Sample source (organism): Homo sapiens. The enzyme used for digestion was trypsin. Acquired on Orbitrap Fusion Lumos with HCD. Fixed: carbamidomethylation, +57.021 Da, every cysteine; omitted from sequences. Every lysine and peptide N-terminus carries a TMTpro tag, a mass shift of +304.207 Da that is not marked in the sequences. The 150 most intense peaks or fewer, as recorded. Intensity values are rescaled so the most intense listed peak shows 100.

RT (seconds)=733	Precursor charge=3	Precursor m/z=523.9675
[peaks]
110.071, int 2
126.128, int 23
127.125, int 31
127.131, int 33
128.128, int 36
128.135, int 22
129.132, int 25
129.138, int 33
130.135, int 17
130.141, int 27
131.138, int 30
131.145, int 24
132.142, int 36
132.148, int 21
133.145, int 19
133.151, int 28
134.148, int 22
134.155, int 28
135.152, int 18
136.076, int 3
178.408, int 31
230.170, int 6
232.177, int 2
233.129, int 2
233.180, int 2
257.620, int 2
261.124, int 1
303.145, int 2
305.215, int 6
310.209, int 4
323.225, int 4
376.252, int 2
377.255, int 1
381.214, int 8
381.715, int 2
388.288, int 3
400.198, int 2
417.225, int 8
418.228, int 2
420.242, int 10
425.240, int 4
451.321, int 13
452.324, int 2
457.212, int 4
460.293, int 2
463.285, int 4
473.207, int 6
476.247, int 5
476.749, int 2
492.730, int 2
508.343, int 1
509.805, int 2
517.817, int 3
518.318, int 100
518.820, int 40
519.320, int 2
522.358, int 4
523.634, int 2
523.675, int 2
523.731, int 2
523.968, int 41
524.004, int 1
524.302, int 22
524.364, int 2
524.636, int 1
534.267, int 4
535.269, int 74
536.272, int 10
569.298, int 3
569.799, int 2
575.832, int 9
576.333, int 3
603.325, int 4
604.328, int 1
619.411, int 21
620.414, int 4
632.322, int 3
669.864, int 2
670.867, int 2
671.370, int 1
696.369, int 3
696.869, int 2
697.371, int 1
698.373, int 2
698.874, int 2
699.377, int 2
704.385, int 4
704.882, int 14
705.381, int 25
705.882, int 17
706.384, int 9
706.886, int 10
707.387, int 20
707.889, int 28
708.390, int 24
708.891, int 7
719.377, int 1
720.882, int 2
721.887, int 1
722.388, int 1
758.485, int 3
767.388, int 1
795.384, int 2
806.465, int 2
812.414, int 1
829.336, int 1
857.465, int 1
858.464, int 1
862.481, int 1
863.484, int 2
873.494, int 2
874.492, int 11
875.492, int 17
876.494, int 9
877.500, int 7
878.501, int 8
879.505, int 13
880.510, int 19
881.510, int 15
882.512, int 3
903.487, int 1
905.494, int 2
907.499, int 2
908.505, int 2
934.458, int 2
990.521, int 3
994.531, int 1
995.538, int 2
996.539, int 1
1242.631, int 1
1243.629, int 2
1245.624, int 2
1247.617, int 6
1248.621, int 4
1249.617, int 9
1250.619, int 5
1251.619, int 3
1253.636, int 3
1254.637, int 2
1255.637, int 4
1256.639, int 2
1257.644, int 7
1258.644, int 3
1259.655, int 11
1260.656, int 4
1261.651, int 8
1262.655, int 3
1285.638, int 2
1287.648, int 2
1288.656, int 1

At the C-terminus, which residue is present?
Lysine (K).

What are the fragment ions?
126.128 = reporter ion; 127.125 = reporter ion; 127.131 = reporter ion; 128.128 = reporter ion; 128.135 = reporter ion; 129.132 = reporter ion; 129.138 = reporter ion; 130.135 = reporter ion; 130.141 = reporter ion; 131.138 = reporter ion; 131.145 = reporter ion; 132.142 = reporter ion; 132.148 = reporter ion; 133.145 = reporter ion; 133.151 = reporter ion; 134.148 = reporter ion; 134.155 = reporter ion; 135.152 = reporter ion; 136.076 = Imm-Y; 305.215 = tag ion; 310.209 = y3++; 417.225 = int(PYR); 418.228 = int(PYR) iso1; 420.242 = b1; 451.321 = y1; 452.324 = y1 iso1; 476.247 = b5++; 476.749 = b5++ iso1; 509.805 = y6-NH3++; 518.318 = y6++; 518.820 = y6++ iso1; 519.320 = y6++ iso2; 522.358 = y2; 523.968 = parent+++; 524.302 = parent+++ iso1; 524.636 = parent+++ iso2; 535.269 = b2; 536.272 = b2 iso1; 575.832 = y7++; 576.333 = y7++ iso1; 619.411 = y3; 620.414 = y3 iso1; 632.322 = b3; 758.485 = y4-NH3; 767.388 = a4; 795.384 = b4; 934.458 = b5-NH3

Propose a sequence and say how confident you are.
DDPYRPAK
Certainty: 0.99
Next best: n/a

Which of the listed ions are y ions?
y1, y2, y3, y6 and y7.